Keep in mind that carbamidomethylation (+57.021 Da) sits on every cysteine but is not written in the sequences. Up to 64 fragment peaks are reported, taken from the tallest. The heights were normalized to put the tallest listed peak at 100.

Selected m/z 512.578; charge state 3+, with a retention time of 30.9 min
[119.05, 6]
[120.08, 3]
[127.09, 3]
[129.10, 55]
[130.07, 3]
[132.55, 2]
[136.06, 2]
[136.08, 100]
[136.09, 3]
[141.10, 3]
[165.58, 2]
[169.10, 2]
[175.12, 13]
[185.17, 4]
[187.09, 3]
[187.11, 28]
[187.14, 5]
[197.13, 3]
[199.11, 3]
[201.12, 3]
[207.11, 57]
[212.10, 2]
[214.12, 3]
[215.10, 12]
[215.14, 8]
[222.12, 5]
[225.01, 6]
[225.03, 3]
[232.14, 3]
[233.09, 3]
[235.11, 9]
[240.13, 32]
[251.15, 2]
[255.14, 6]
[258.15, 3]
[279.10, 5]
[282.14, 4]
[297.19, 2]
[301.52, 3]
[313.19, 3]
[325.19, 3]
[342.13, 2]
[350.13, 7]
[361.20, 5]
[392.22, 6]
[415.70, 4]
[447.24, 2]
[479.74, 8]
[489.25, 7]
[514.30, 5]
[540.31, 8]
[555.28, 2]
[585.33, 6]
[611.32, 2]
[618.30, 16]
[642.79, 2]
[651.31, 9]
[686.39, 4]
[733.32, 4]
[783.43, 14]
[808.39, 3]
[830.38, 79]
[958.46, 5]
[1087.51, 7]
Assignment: AYDVEKPDEQWR
Posterior probability: 99%
PTMs: none; Chemical formula: C68H98N18O23; Explained intensity: 66%; Bond coverage: 10 of 11; Precursor neutral mass: 1534.712 Da; Order not fixed by the main ion series: A1-Y2
Peak identities: 175.12 y1+ +R | 361.20 y2+ +W | 489.25 y3+ +Q | 618.30 y4+ +E | 733.32 y5+ +D | 830.38 y6+ +P | 415.70 y6++ | 958.46 y7+ +K | 479.74 y7++ | 1087.51 y8+ +E | 651.31 y10++ +DV | 235.11 b2+ +AY | 350.13 b3+ +D | 642.79 y10-NH3++ | 207.11 a2+ | 187.11 int. DV-CO | 215.10 int. DV | 240.13 int. EK-H2O | 258.15 int. EK | 279.10 int. YD | 342.13 int. PDE | 136.08 imm(Y)

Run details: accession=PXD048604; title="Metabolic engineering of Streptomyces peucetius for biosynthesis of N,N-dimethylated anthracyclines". Derived from Streptomyces peucetius subsp. caesius. The protease here was trypsin. Spectra were recorded on Q Exactive HF using HCD fragmentation.